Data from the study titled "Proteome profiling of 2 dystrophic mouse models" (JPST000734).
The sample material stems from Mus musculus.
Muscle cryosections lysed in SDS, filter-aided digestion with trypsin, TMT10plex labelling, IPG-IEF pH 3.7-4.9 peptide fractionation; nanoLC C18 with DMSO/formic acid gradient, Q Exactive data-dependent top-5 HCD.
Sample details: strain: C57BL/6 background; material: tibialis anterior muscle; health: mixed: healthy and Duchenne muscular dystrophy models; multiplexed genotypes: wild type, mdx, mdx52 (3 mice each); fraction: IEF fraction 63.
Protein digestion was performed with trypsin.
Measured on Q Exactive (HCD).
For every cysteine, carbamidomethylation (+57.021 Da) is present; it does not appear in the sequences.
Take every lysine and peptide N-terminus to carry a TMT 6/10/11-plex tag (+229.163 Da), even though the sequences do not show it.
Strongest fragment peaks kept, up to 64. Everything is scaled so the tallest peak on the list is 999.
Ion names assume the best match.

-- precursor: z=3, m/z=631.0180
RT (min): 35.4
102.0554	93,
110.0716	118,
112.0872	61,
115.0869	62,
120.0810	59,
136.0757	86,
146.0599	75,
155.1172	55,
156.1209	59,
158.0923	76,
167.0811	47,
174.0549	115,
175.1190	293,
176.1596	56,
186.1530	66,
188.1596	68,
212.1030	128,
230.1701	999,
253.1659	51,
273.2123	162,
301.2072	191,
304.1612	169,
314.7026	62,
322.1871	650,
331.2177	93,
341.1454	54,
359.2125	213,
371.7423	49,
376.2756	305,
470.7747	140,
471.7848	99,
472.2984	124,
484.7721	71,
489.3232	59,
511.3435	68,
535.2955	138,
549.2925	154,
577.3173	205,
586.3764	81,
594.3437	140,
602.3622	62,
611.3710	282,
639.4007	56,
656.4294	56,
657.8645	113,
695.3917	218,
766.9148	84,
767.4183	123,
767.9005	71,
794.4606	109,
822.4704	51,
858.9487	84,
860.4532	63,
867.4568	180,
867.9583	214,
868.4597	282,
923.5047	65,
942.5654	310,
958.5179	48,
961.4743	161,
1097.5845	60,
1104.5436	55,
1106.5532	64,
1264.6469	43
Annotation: y1 +K at 376.28 | y2 +W[+31.9898] at 594.34 | y3 +T at 695.39 | y4 +V at 794.46 | y5 +E at 923.50 | y10++ at 766.91 | b1 +E at 359.21 | b2 +L at 472.30 | b3++ +R at 314.70 | b6++ +PNE at 484.77 | b7 +E at 1097.58 | b7++ at 549.29 | y2-NH3 at 577.32 | b3-NH3 at 611.37 | b5-NH3 at 822.47 | a1 at 331.22 | int(PNE) at 341.15 | Imm-E at 102.06 | Imm-R-NH3 at 112.09 | whole tag at 230.17 | y10++ isotope at 767.42
Hits: {"ELRPNEEVTW[+31.9898]K": "90%"}
Modifications: dioxidation on W10
Molecular formula: C78[13C]8H137N19[15N]2O26
Precursor error: +3.6 ppm
Matched intensity: 41%
Bond coverage: 8 of 10
Protein: NADH dehydrogenase [ubiquinone] 1 beta subcomplex subunit 1 (Ndufb1, P0DN34)
Protein positions: 47-57
Taxon: Mus musculus
Observed mass: 1890.032 Da